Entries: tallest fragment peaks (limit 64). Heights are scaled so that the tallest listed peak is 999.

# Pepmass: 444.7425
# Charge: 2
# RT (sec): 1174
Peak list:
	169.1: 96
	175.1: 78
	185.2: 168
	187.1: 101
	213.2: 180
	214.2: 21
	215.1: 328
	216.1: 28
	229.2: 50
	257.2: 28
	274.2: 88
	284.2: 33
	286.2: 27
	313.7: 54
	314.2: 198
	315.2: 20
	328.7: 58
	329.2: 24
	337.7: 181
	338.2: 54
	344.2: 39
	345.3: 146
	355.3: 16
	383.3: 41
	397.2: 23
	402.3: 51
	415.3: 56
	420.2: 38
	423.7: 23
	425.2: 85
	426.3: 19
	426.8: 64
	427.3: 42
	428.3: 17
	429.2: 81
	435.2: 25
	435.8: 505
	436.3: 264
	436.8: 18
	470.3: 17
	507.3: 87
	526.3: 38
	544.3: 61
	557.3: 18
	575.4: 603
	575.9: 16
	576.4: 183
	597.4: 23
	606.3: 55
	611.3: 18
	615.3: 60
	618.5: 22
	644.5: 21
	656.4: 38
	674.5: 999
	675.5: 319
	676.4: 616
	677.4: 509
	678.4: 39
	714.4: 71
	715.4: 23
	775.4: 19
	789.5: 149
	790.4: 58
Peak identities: 175.1 y(1) +R | 274.2 y(2) +V | 345.3 y(3) +A | 575.4 y(5) +ET | 674.5 y(6) +V | 337.7 y(6)^2 | 789.5 y(7) +D | 215.1 b(2) +VD | 314.2 b(3) +V | 544.3 b(5) +ET | 615.3 b(6) +A | 714.4 b(7) +V | 257.2 y(2)-NH3 | 656.4 y(6)-H2O | 425.2 b(4)-H2O | 526.3 b(5)-H2O | 597.4 b(6)-H2O | 187.1 a(2) | 286.2 a(3) | 415.3 a(4) | 435.8 precursor-H2O^2 | 675.5 y(6) 13C | 715.4 b(7) 13C | 790.4 y(7) 13C
Interpretation: VDVETAVR
ID confidence: 99%
Modifications: none | Chemical formula: C37H65N11O14 | Calculated monoisotopic mass: 887.4712 Da | Error: -0.9 ppm | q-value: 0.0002 | Source protein: Transaldolase (tal, B7GQV5) | Position in protein: 69-76 | Protein's organism: Bifidobacterium longum | Measured neutral mass: 887.470 Da | Residues the ladder does not order: E4-T5

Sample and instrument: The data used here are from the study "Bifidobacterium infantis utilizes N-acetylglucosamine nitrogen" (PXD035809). Species listed for the study: Bifidobacterium longum subsp. infantis and Bifidobacterium longum subsp. infantis ATCC 15697 = JCM 1222 = DSM 20088. Sample details: strain: ATCC 15697 (UMA 272); material: cells; medium: modified MRS with L-cysteine 0.03% only; time: mid-exponential phase. Proteolysis: trypsin. The instrument in this experiment was Orbitrap Fusion. Expect fragment mass errors of up to 0.5 m/z.